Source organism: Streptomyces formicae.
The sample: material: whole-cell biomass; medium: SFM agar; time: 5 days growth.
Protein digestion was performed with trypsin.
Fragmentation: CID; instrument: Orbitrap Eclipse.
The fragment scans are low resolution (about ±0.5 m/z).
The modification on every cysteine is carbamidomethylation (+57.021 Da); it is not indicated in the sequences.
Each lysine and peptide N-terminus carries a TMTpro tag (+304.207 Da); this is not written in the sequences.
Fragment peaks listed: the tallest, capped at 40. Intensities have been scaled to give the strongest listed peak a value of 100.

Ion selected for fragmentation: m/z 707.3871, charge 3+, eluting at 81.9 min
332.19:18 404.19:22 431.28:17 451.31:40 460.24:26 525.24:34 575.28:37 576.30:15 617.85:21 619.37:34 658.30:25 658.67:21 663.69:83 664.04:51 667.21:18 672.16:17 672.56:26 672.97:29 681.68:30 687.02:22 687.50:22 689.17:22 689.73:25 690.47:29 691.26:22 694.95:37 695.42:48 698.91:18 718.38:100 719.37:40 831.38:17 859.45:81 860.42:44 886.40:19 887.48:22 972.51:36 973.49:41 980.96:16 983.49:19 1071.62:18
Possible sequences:
1) EQGVPAYVIFHDATLR [secure]
Molecular formula: C91[13C]7H151N23[15N]2O27; Monoisotopic mass: 2119.1387 Da; Source protein: DNA helicase RecQ (KY5_4721, A0A291QDG1); Species: Streptomyces formicae; Neutral mass: 2119.139 Da; Order taken from the database: E1-G3, P5-A6, F10-H11, A13-L15
Annotated peaks:
ion	m/z
y4	460.24
y5	575.28
y7	859.45
y8	972.51
y9	1071.62
y10++	617.85
b3	619.37
b4	718.38
b6	886.40
b12++	831.38
b15++	973.49
y5 iso1	576.30
b4 iso1	719.37
y7 iso1	860.42